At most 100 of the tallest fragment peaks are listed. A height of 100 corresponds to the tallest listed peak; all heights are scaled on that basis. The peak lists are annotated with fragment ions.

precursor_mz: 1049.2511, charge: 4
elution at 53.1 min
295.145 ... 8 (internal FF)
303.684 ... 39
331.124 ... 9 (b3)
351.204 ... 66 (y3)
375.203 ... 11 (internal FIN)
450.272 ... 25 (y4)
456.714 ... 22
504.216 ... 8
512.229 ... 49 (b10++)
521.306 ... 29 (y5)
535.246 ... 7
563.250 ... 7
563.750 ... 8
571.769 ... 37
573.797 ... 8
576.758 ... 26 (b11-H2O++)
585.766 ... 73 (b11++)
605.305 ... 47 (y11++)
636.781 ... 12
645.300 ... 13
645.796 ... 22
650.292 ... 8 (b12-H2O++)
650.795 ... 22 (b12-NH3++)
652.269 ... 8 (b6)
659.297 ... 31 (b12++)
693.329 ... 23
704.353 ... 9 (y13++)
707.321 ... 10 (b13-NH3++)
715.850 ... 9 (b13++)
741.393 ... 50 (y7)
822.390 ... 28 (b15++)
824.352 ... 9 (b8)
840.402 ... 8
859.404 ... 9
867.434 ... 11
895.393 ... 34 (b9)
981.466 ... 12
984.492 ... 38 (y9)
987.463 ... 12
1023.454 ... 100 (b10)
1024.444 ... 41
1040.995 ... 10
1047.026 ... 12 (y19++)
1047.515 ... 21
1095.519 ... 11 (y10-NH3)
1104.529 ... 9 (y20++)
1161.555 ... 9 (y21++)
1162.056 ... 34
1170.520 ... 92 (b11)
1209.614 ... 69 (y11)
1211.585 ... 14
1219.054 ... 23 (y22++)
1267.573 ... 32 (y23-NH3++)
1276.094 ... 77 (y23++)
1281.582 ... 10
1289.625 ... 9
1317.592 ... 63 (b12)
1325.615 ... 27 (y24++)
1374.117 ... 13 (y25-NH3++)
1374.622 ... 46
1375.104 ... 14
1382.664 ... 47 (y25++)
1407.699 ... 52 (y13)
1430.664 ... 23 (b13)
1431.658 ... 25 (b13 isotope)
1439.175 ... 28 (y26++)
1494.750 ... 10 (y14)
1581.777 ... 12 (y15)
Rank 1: TNDPHSATAQFFINVNDNDFLNHSSPTPQGWGYAVFGK, very likely
Calculated mass: 4192.9304 Da
Explained intensity: 74%
Backbone bonds with an ion: 23 of 37
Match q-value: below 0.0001
Observed mass: 4192.975 Da

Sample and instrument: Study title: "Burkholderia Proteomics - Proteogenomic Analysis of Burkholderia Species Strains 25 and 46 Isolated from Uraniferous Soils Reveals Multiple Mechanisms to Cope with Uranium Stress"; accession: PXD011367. The sample was obtained from Burkholderia sp. H5.7(2011). Two Burkholderia strains isolated from uranium-contaminated soil were grown in microcosms with or without uranyl nitrate to study how they cope with uranium stress. Cell proteomes from treated and untreated cultures at day 1, the time of maximum uranium depletion, were compared by label-free shotgun proteomics alongside genome sequencing. Peptides were produced with trypsin as the protease. Mass spectrometer: Q Exactive.